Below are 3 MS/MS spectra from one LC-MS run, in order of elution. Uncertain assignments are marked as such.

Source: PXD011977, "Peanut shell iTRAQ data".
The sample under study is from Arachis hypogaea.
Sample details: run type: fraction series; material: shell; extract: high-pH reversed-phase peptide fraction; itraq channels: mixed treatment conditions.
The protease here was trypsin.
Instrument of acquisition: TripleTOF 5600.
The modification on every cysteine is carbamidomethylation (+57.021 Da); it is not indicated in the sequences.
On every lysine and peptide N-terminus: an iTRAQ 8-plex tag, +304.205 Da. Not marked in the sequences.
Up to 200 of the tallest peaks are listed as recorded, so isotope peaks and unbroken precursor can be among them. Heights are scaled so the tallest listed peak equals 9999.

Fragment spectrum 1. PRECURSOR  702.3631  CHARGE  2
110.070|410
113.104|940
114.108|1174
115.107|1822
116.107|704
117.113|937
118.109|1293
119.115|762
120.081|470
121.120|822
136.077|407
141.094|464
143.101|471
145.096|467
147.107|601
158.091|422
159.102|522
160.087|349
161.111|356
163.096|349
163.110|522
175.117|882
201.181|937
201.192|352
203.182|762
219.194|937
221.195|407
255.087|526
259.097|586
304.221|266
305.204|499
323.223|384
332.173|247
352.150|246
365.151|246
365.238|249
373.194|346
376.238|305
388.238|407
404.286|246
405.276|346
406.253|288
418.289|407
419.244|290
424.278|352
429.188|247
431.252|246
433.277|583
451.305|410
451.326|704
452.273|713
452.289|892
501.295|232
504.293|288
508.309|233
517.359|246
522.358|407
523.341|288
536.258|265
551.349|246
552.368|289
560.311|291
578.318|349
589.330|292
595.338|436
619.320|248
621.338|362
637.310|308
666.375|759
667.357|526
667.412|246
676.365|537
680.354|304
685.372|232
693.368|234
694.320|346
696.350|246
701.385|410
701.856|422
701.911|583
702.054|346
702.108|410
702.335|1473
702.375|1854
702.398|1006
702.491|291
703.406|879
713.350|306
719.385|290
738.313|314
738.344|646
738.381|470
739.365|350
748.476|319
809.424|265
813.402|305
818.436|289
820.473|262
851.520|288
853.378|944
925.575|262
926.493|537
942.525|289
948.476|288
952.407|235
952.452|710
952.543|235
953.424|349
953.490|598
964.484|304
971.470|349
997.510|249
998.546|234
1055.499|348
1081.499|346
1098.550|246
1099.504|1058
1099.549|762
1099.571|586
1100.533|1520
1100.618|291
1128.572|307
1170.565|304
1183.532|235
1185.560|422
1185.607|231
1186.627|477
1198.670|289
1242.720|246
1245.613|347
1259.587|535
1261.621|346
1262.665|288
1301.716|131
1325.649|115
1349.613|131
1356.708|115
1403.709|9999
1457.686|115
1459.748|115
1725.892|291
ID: FVDTTEMTR (90%)
Monoisotopic mass: 1402.7069 Da
Precursor mass error: +3.4 ppm
Intensity explained: 21%
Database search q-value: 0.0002
Measured neutral mass: 1402.712 Da
Order taken from the database: none
Explained peaks: 115.107 tag reporter, 118.109 tag reporter, 114.108 tag reporter, 853.378 y7+, 113.104 tag reporter, 117.113 tag reporter, 452.289 b1+, 175.117 y1+, 121.120 tag reporter, 119.115 tag reporter, 666.375 b3+, 952.452 y8+, 116.107 tag reporter, 738.344 y6+, 158.091 y1-NH3+, 424.278 a1+, 637.310 y5+, 1128.572 b7+, 536.258 y4+, 997.510 b6+, 551.349 b2+, 693.368 p-H2O++

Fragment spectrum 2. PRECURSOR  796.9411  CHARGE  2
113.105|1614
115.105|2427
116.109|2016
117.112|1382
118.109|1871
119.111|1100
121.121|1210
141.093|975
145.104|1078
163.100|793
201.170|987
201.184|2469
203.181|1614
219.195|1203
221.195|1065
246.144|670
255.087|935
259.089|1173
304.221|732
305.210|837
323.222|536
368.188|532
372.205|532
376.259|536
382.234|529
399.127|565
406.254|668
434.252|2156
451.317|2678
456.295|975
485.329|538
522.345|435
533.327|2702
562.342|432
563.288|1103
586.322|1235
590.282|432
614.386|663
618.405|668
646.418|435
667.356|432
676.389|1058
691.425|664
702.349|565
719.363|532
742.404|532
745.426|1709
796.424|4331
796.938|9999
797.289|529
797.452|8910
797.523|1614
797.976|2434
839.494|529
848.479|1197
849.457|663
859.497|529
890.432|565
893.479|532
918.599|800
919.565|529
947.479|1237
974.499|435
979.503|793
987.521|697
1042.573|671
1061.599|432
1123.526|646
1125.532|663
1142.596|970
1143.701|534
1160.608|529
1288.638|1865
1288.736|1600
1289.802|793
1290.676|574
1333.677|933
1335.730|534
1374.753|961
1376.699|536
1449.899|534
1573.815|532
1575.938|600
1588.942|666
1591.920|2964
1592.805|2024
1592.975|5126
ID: EVLSDMYK (99%)
Monoisotopic mass: 1591.8741 Da
Precursor mass error: -4.1 ppm
Intensity explained: 25%
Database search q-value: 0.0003
Measured neutral mass: 1591.868 Da
Order taken from the database: S4-D5
Explained peaks: 533.327 b2+, 451.317 y1+, 115.105 tag reporter, 434.252 b1+, 116.109 tag reporter, 118.109 tag reporter, 745.426 y3+, 113.105 tag reporter, 117.112 tag reporter, 947.479 y5+, 121.121 tag reporter, 848.479 b5+, 119.111 tag reporter, 1142.596 y7-NH3+, 979.503 b6+, 1042.573 y6-H2O+, 406.254 a1+, 618.405 a3+, 614.386 y2+, 646.418 b3+

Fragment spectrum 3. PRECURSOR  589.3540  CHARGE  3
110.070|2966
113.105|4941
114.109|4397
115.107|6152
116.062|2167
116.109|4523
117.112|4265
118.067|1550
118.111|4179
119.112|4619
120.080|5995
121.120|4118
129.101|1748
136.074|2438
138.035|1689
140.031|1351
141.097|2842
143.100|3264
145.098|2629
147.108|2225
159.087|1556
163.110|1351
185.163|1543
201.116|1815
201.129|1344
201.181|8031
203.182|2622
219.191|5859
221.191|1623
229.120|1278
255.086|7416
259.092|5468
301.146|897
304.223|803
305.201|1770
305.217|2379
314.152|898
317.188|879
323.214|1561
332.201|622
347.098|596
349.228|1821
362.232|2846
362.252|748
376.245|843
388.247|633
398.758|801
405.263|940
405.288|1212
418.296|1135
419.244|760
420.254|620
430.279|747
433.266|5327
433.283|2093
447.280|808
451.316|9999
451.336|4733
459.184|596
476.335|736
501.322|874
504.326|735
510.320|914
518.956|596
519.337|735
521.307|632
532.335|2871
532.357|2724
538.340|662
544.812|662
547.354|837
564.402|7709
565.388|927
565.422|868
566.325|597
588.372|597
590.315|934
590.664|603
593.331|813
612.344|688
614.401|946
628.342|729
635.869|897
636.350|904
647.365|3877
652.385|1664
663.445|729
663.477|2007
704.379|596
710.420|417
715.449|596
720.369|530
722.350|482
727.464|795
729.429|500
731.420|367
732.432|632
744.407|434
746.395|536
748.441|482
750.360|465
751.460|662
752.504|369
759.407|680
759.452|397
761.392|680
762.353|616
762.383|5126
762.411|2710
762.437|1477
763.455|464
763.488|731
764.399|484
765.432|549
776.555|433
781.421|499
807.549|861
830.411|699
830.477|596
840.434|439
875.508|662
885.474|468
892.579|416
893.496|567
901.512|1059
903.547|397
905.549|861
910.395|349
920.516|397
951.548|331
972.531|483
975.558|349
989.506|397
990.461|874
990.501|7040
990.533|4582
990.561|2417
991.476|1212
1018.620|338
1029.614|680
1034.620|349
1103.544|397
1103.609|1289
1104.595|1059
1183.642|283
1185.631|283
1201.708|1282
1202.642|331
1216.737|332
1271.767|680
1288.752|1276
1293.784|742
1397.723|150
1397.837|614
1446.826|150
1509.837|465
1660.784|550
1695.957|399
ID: GAVDDIDLVIK (50%); alternatively GAVDDLDLVIK (50%)
Measured neutral mass: 1765.040 Da
Explained peaks (first sequence): 451.316 y1+, 564.402 y2+, 990.501 b7+, 115.107 tag reporter, 433.266 b2+, 762.383 b5+, 113.105 tag reporter, 119.112 tag reporter, 116.109 tag reporter, 114.109 tag reporter, 117.112 tag reporter, 118.111 tag reporter, 121.120 tag reporter, 647.365 b4+, 532.335 b3+, 362.232 b1+, 663.477 y3+, 1103.609 b8+, 776.555 y4+, 1202.642 b9+